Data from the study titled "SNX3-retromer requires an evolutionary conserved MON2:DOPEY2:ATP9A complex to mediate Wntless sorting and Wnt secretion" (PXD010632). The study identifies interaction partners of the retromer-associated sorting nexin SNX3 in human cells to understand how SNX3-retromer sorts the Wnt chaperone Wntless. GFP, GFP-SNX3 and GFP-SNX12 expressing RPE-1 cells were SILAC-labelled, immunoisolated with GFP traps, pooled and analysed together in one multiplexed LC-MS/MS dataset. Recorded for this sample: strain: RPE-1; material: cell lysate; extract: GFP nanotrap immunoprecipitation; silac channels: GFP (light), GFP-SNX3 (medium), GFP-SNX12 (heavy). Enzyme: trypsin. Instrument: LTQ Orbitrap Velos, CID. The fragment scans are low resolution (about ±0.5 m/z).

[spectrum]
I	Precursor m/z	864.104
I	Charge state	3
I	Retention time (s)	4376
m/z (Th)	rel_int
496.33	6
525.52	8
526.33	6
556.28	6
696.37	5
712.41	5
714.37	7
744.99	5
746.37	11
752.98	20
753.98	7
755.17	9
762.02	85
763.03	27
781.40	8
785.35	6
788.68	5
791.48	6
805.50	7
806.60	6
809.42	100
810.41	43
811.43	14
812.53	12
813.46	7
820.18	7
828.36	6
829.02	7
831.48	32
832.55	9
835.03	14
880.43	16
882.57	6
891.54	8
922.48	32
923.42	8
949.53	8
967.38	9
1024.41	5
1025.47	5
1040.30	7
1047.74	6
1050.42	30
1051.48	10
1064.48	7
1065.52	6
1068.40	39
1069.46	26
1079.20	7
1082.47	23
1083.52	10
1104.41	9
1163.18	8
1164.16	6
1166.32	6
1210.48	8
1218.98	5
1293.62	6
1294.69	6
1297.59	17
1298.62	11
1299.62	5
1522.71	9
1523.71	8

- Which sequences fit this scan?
  1. VR(+10)PSTGNSASTPQSQC(cam)LPSEIEVK(+8) 99%

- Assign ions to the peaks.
  496.33 (y4), 712.41 (y6), 752.98 (y13-H2O++), 755.17 (b15++), 762.02 (y13++), 781.40 (a8), 809.42 (y7), 810.41 (y7 M+1), 831.48 (y23+++), 835.03 (b16++), 880.43 (b9), 891.54 (y16++ or b17++), 922.48 (y8), 923.42 (y8 M+1), 967.38 (b10), 1050.42 (b11-H2O), 1064.48 (y9-H2O), 1068.40 (b11), 1069.46 (b11 M+1), 1082.47 (y9), 1083.52 (y9 M+1), 1104.41 (b21++), 1163.18 (y22++), 1210.48 (y10), 1293.62 (b13), 1294.69 (b13 M+1), 1297.59 (y11), 1298.62 (y11 M+1), 1522.71 (y13), 1523.71 (y13 M+1)

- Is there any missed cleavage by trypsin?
  No missed cleavages.

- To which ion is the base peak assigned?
  m/z 809.42, ion y7, the last 7 residues (PSEIEVK), charge 1+.

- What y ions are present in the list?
  y4, y6, y7, y8, y9, y10, y11, y13, y22 and y23.

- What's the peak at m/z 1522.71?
  That peak, m/z 1522.71, is y13: the last 13 residues (PQSQCLPSEIEVK), charge 1+.